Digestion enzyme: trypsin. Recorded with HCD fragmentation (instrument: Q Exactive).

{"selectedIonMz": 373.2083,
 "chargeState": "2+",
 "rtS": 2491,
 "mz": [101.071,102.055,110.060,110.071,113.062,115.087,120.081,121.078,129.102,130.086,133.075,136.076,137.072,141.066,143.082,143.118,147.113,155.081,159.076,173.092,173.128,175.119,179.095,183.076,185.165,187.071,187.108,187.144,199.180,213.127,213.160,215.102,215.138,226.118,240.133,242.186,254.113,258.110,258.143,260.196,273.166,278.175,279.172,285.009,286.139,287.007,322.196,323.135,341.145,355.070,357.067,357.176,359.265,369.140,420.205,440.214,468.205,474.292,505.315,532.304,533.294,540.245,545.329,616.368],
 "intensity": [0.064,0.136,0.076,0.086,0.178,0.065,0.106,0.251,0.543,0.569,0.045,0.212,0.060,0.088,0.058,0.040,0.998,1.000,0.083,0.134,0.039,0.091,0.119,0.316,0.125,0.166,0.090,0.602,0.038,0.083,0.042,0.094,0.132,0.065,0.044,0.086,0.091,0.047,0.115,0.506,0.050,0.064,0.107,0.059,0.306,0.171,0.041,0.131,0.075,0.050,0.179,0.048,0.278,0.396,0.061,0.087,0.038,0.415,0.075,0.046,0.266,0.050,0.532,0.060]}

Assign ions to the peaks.
* 102.06 = a1
* 115.09 = int AA-CO
* 129.10 = y1-H2O
* 130.09 = y1-NH3
* 143.08 = int AA
* 147.11 = y1
* 159.08 = int AD-CO
* 173.09 = a2
* 183.08 = b2-H2O
* 185.17 = int VI-CO
* 187.07 = int AD
* 187.11 = int DV-CO
* 213.16 = int VI
* 215.10 = int DV
* 242.19 = y2-H2O
* 254.11 = b3-H2O
* 258.11 = int AAD
* 260.20 = y2
* 273.17 = y5²⁺
* 286.14 = int ADV
* 357.18 = int AADV
* 359.27 = y3
* 369.14 = b4-H2O
* 468.21 = b5-H2O
* 474.29 = y4
* 545.33 = y5
* 616.37 = y6

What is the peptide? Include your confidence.
1. EAADVIK: 0.99

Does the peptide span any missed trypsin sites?
Missed sites: 0.

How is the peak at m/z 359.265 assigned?
That peak, m/z 359.265, is y3: the last 3 residues (VIK), charge 1+.